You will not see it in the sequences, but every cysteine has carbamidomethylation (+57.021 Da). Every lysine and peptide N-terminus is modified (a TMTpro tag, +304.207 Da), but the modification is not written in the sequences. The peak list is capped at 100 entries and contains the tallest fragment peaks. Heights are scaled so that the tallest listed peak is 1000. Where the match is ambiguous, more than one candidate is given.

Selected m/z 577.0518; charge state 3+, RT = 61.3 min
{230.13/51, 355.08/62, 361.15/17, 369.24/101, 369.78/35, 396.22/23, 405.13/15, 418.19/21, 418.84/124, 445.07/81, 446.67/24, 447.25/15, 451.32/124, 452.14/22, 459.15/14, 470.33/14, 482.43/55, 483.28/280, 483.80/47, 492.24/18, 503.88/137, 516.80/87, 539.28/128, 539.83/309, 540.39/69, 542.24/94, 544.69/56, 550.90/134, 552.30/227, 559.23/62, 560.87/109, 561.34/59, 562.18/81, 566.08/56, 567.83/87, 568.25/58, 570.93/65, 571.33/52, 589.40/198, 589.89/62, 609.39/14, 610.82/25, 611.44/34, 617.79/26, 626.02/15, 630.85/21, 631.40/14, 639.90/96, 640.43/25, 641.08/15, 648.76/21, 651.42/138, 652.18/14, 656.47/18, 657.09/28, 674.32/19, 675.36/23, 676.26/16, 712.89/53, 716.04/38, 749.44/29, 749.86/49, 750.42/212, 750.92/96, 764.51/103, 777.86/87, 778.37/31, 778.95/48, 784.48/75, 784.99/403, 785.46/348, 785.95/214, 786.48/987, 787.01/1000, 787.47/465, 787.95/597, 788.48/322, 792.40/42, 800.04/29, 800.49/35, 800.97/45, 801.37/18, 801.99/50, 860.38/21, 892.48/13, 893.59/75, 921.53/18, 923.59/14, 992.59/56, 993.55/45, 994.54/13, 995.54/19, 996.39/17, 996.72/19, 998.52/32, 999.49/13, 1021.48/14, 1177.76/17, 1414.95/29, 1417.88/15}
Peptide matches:
1. KVELVTK - 0.99
Elemental formula: C61[13C]21H144N12[15N]6O20
Calculated mass: 1728.1331 Da
Backbone bonds with an ion: 6 of 6
Species: Streptomyces formicae
Measured neutral mass: 1728.134 Da
Order not fixed by the main ion series: none
Assigned peaks: {"369.24": "b1²⁺", "418.84": "b2²⁺", "451.32": "y1", "452.14": "y1+i", "483.28": "b3²⁺", "539.83": "b4²⁺", "552.30": "y2", "589.40": "b5²⁺", "639.90": "b6²⁺", "651.42": "y3", "764.51": "y4", "893.59": "y5", "992.59": "y6", "1177.76": "b5"}

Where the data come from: The sample was sourced from Streptomyces formicae. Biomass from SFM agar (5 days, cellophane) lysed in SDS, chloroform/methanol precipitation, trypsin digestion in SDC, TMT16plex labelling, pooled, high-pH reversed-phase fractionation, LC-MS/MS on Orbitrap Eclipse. Sample conditions: material: whole-cell biomass; medium: SFM agar; time: 5 days growth. Enzyme used for proteolysis: trypsin. Spectra from Orbitrap Eclipse, fragmentation method CID. Fragment tolerance: 0.5 m/z.